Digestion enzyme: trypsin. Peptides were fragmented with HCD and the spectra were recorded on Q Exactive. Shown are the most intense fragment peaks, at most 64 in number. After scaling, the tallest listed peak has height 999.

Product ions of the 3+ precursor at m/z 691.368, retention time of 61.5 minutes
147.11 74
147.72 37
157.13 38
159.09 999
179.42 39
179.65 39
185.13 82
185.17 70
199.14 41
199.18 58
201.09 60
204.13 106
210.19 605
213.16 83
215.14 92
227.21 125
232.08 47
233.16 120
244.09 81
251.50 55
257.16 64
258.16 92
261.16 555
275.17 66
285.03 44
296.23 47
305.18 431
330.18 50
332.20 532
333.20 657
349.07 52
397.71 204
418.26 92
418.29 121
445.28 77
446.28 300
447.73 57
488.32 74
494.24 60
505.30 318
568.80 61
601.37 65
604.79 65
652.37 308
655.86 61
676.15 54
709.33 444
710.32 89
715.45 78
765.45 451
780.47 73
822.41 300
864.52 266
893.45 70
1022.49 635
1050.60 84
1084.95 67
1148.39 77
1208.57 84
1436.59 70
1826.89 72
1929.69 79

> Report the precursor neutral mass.
2071.082 Da [(m/z − 1.00728) × 3].

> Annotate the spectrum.
y1 +K 147.11 | y2 +G 204.13 | y3 +T 305.18 | y4 +I 418.26 | y5 +S 505.30 | y6 +F 652.37 | y7 +I 765.45 | y8 +V 864.52 | y9 +W 1050.60 | b5 494.24 | b7 +TN 709.33 | b8 +I 822.41 | b9 +A 893.45 | b10 +E 1022.49 | b11 +W 1208.57 | b11++ 604.79 | internal IA-CO 157.13 | internal IA 185.13 | internal VI-CO 185.17 | internal AE 201.09 | internal VI 213.16 | internal IT 215.14 | internal IF-CO 233.16 | internal IF 261.16 | imm W 159.09

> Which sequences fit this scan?
IGDHATNIAEWVIFSITGK
Confidence: firm, 99%
Other contenders: nothing close